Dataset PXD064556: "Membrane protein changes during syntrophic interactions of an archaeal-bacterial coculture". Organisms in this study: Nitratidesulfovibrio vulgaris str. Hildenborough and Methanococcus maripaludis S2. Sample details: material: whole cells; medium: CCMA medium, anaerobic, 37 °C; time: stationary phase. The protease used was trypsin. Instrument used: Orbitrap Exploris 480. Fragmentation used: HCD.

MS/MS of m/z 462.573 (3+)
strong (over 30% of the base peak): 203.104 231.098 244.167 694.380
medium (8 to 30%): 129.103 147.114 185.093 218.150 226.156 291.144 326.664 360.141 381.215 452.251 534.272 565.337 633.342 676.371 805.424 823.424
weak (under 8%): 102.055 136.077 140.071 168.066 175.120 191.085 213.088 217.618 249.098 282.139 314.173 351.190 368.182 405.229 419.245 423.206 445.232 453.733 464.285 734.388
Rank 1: RGHTEATVDLMR 99%
Calculated mass: 1384.6881 Da
Matched intensity: 20%
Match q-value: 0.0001
Neutral mass: 1384.697 Da
Annotated peaks:
175.120	y1
419.245	y3
534.272	y4
633.342	y5
734.388	y6
805.424	y7
351.190	b3
291.144	b5++
326.664	b6++
217.618	b4-H2O++
282.139	b5-H2O++
368.182	b7-H2O++
102.055	E immonium
Likely also present: TEEIAYAK [z=2] - y1 147.114, y2 218.150, b2 231.098, b3 360.141, y3 381.215, y4 452.251, y5 565.337, y6 694.380, y7 823.424